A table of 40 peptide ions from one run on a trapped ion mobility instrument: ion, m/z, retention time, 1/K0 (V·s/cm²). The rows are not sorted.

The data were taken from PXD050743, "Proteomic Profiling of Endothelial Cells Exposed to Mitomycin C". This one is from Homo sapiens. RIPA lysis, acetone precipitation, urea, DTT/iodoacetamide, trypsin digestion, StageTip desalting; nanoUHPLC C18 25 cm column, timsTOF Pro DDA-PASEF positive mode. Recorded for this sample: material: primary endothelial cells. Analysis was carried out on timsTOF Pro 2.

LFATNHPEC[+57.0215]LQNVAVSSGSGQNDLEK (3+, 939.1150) RT 30.1 min; 1/K0 = 1.018
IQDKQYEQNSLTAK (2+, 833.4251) RT 10.6 min; 1/K0 = 1.086
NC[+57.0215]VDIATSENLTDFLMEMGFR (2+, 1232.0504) RT 63.2 min; 1/K0 = 1.310
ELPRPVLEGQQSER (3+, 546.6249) RT 19.7 min; 1/K0 = 0.816
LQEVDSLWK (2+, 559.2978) RT 32.8 min; 1/K0 = 0.886
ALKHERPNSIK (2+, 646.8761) RT 5.8 min; 1/K0 = 0.930
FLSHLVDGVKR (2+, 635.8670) RT 20.6 min; 1/K0 = 0.970
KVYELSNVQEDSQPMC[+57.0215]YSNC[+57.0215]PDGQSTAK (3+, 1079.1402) RT 24.6 min; 1/K0 = 1.050
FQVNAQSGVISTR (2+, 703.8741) RT 24.2 min; 1/K0 = 0.997
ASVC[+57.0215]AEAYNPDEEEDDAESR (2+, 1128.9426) RT 16.8 min; 1/K0 = 1.196
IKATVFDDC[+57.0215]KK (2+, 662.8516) RT 11.7 min; 1/K0 = 0.992
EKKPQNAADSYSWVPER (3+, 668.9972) RT 19.2 min; 1/K0 = 0.849
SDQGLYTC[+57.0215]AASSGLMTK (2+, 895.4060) RT 28.4 min; 1/K0 = 1.146
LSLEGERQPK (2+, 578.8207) RT 11.1 min; 1/K0 = 0.924
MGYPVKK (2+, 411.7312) RT 8.4 min; 1/K0 = 0.759
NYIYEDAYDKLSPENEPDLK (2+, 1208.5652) RT 37.3 min; 1/K0 = 1.365
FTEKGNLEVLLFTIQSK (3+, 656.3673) RT 55.0 min; 1/K0 = 0.915
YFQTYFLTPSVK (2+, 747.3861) RT 47.4 min; 1/K0 = 1.059
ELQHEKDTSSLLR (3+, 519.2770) RT 12.8 min; 1/K0 = 0.804
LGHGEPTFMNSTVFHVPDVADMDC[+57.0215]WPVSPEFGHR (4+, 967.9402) RT 58.2 min; 1/K0 = 1.132
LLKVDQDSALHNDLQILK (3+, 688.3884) RT 38.6 min; 1/K0 = 0.947
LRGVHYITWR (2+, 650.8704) RT 21.5 min; 1/K0 = 0.986
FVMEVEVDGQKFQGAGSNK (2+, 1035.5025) RT 33.0 min; 1/K0 = 1.272
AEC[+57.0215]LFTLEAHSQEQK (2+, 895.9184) RT 26.9 min; 1/K0 = 1.164
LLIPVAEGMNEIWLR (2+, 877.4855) RT 61.2 min; 1/K0 = 1.112
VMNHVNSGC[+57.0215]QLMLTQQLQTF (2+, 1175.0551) RT 49.7 min; 1/K0 = 1.278
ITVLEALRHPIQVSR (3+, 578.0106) RT 40.1 min; 1/K0 = 0.888
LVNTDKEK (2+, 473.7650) RT 5.5 min; 1/K0 = 0.835
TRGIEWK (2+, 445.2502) RT 11.9 min; 1/K0 = 0.811
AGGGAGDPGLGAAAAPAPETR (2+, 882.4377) RT 18.3 min; 1/K0 = 1.096
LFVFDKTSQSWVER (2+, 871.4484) RT 40.1 min; 1/K0 = 1.147
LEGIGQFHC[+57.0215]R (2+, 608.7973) RT 18.2 min; 1/K0 = 0.949
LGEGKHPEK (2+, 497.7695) RT 2.7 min; 1/K0 = 0.827
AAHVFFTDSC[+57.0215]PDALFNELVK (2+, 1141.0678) RT 57.4 min; 1/K0 = 1.273
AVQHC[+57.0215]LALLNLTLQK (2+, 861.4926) RT 46.2 min; 1/K0 = 1.140
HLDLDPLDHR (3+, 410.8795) RT 26.1 min; 1/K0 = 0.729
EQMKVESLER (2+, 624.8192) RT 13.7 min; 1/K0 = 0.938
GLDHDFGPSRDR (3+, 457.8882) RT 10.9 min; 1/K0 = 0.756
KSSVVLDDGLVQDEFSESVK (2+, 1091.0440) RT 40.1 min; 1/K0 = 1.269
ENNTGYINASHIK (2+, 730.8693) RT 13.5 min; 1/K0 = 1.043